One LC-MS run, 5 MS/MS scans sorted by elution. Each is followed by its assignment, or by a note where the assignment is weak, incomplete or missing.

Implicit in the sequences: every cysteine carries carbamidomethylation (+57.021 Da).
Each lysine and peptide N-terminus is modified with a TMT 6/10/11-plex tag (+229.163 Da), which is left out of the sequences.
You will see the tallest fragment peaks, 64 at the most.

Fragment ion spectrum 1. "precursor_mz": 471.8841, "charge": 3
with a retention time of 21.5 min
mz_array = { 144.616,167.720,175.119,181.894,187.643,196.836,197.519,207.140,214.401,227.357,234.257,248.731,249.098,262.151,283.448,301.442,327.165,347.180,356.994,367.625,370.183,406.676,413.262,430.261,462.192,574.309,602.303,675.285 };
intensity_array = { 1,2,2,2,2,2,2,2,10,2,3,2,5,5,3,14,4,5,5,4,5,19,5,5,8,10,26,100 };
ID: QDEHGY[Phospho]ISR, highly likely, 85%; other, less likely, 15%
Modified residues: phosphorylation on Y6 | Share of listed intensity explained: 68% | Protein's organism: Homo sapiens
Peak assignments: 175.12 -> y1, 262.15 -> y2, 370.18 -> b4++, 406.68 -> y6++, 462.19 -> y7-H2O++, 574.31 -> a3, 602.30 -> b3, 675.29 -> y5

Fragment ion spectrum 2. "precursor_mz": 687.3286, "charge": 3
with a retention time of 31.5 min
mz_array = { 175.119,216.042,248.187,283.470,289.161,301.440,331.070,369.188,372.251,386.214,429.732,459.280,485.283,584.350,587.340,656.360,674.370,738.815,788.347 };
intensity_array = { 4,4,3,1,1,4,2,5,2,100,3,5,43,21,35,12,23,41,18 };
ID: AASQSTTDY[Phospho]NQVVPNR, more likely than not, 65%; AASQSTT[Phospho]DYNQVVPNR, less likely, 25%; AASQST[Phospho]TDYNQVVPNR, less likely, 5%
The peaks do not settle the modification site.
Protein's organism: Homo sapiens
Peak assignments (first sequence): 175.12 -> y1, 216.04 -> immonium Y(ph), 289.16 -> y2, 369.19 -> y3-NH3, 372.25 -> b2, 386.21 -> y3, 459.28 -> b3, 485.28 -> y4, 584.35 -> y5, 587.34 -> b4, 656.36 -> b5-H2O, 674.37 -> b5

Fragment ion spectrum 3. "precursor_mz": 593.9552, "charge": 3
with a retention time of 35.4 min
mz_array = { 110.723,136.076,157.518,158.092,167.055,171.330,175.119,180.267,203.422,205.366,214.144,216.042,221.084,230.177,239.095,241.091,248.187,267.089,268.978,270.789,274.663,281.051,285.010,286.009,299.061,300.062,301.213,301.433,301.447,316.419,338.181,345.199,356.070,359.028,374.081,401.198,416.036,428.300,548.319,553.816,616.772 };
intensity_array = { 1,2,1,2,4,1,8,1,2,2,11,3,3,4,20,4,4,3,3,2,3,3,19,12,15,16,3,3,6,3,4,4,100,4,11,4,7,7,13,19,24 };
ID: ARY[Phospho]EMASNPLYR, highly likely, 85%; other, less likely, 15%
Modified residues: phosphorylation on Y3 | Share of listed intensity explained: 16% | Protein's organism: Homo sapiens
Peak assignments: 136.08 -> immonium Y, 158.09 -> y1-NH3, 175.12 -> y1, 216.04 -> immonium Y(ph), 274.66 -> y4++, 338.18 -> y2, 548.32 -> y4, 616.77 -> b8++

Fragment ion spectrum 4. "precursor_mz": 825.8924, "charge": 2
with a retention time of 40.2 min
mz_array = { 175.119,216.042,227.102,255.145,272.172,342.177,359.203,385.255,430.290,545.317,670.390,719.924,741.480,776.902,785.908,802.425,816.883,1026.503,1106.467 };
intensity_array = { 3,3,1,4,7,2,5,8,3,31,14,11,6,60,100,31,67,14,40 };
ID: SLDNGGY[Phospho]YISPR, about even, 60%; SLDNGGYY[Phospho]ISPR, less likely, 25%
The peaks do not settle the modification site.
Protein's organism: Homo sapiens
Peak assignments (first sequence): 175.12 -> y1, 216.04 -> immonium Y(ph), 255.15 -> y2-NH3, 272.17 -> y2, 342.18 -> y3-NH3, 359.20 -> y3, 430.29 -> b2, 545.32 -> b3, 776.90 -> precursor-H3PO4++, 816.88 -> precursor-H2O++, 1106.47 -> y9

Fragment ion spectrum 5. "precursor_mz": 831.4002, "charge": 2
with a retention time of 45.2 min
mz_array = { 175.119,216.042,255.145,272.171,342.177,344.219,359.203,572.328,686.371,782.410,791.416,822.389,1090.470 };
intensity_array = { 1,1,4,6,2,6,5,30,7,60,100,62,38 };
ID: NLDNGGFY[Phospho]ISPR, almost certain, 99%
Modified residues: phosphorylation on Y8 | Share of listed intensity explained: 67% | Protein's organism: Homo sapiens
Peak assignments: 175.12 -> y1, 216.04 -> immonium Y(ph), 255.15 -> y2-NH3, 272.17 -> y2, 342.18 -> y3-NH3, 359.20 -> y3, 572.33 -> b3, 686.37 -> b4, 782.41 -> precursor-H3PO4++, 822.39 -> precursor-H2O++, 1090.47 -> y9

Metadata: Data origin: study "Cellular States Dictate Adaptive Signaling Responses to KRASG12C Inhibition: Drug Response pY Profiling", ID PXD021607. Sample source (organism): Homo sapiens. Cells lysed in denaturing buffer, reduced/alkylated, trypsin digested, desalted; anti-phosphotyrosine (pY-1000) immunoprecipitation, TMT labelling, IMAC enrichment; nanoLC-MS/MS on Q Exactive HF-X with TMT quantification. Conditions of this sample: material: KRAS G12C lung cancer cell lines; genotype: KRAS G12C; extract: phosphotyrosine peptide enrichment (anti-pY-1000 and IMAC). The protein sample was treated with trypsin for digestion.